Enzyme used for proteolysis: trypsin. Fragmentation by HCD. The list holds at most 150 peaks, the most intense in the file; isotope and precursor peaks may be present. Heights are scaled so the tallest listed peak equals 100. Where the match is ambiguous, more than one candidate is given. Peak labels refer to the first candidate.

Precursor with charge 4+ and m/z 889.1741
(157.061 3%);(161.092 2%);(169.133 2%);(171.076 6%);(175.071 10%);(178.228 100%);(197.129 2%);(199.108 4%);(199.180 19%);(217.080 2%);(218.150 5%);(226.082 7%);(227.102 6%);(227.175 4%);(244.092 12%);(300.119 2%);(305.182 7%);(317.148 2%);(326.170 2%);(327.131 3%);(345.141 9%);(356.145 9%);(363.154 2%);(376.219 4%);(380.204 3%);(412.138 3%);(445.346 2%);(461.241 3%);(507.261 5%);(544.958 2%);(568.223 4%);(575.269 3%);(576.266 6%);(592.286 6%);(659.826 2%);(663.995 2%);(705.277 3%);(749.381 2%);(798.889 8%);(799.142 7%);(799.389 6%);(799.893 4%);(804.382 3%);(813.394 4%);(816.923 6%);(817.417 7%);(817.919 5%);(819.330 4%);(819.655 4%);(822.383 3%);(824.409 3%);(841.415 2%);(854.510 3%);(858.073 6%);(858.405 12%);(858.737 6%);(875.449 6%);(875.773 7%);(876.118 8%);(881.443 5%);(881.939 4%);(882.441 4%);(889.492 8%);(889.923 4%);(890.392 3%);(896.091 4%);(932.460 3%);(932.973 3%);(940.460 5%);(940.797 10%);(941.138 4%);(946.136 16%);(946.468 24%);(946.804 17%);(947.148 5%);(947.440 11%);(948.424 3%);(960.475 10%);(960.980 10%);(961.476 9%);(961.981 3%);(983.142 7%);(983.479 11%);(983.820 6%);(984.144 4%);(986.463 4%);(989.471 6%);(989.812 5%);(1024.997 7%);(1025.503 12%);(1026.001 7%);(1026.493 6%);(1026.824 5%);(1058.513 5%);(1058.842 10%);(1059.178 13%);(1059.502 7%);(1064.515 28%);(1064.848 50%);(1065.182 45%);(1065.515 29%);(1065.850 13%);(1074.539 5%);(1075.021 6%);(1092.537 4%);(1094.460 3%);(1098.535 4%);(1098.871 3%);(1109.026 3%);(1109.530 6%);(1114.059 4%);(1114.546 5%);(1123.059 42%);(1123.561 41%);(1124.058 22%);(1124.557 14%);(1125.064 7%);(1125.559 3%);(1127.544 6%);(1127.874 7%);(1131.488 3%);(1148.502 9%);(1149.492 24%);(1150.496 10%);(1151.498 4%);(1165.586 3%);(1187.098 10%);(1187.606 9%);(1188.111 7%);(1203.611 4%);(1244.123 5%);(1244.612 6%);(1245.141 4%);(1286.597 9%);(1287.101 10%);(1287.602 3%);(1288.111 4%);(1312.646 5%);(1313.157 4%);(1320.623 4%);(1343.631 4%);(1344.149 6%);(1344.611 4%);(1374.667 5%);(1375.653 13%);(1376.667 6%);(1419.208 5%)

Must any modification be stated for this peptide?
Modifications to report: none.

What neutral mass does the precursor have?
It is 3552.667 Da, since (m/z − 1.00728) × 4 gives that value.

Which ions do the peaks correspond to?
y2 (218.150); y3 (305.182); y4 (376.219); y5 (507.261); y7 (749.381); y12 (1203.611); y16++ (816.923); y16+++ (544.958); y17++ (881.443); y19++ (960.475); y20++ (1024.997); y21++ (1074.539); y22++ (1123.059); y23++ (1187.098); y24++ (1244.123); y25++ (1312.646); y25+++ (875.449); y27+++ (946.136); y30+++ (1064.515); b2 (175.071); b4 (363.154); y22-H2O++ (1114.059); y22-NH3++ (1114.546); b2-H2O (157.061); b3-H2O (244.092); b4-H2O (345.141); PVE internal (326.170); PEE internal (356.145); HNK internal (380.204); PEEPD internal (568.223); PDHNK internal (592.286); y17++ iso1 (881.939); y17++ iso2 (882.441); y27+++ iso1 (946.468); y27+++ iso2 (946.804); y19++ iso1 (960.980); y19++ iso2 (961.476); y19++ iso3 (961.981); y20++ iso1 (1025.503); y20++ iso2 (1026.001); y30+++ iso1 (1064.848); y30+++ iso2 (1065.182); y30+++ iso3 (1065.515); y22++ iso1 (1123.561); y22++ iso2 (1124.058); y22++ iso3 (1124.557); y23++ iso1 (1187.606); y23++ iso2 (1188.111); y25++ iso1 (1313.157)

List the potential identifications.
{"SSSTPEEPDHNKPVEGTETATRPATNAELMASAK": 0.99}

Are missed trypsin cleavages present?
Missed sites: 0.